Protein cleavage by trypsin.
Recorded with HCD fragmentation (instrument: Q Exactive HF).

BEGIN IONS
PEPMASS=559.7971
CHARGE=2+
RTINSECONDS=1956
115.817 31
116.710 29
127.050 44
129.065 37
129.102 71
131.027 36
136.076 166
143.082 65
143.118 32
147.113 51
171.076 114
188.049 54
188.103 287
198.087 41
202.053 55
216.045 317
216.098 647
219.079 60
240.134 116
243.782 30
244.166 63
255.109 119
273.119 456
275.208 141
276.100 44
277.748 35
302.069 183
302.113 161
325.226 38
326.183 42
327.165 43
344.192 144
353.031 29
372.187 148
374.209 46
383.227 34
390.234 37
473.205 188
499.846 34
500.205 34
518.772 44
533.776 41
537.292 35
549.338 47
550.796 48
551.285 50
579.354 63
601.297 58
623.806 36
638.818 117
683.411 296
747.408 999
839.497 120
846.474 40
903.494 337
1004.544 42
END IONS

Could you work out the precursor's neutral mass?
Subtract 1.00728 from the m/z and multiply the result by 2: 1117.580 Da.

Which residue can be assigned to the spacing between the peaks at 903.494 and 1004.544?
The observed gap, 101.050, agrees with the residue mass of threonine (T), 101.048.

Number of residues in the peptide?
Its length is 10 residues.

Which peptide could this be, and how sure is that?
1. NTGVPM(ox)IDKK	99%

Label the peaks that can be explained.
747.408: y6+
216.098: b2+
273.119: b3+
903.494: y8+
683.411: y6-CH4SO+
188.103: a2+
473.205: PM(ox)ID internal
372.187: b4+
344.192: a4+
275.208: y2+
839.497: y8-CH4SO+
255.109: b3-H2O+
129.102: y1-H2O+
601.297: PM(ox)IDK internal
147.113: y1+
551.285: parent-NH3++
550.796: parent-H2O++
374.209: y6++
1004.544: y9+
198.087: b2-H2O+
846.474: y7+
390.234: y3+

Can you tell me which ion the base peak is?
m/z 747.408 is identified as y6+, representing the last 6 residues (PMIDKK), charge 1+.

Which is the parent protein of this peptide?
2,3,4,5-tetrahydropyridine-2,6-dicarboxylate N-acetyltransferase (dapH, A0A3Q8CT70, Liquorilactobacillus hordei), residues 79 to 88.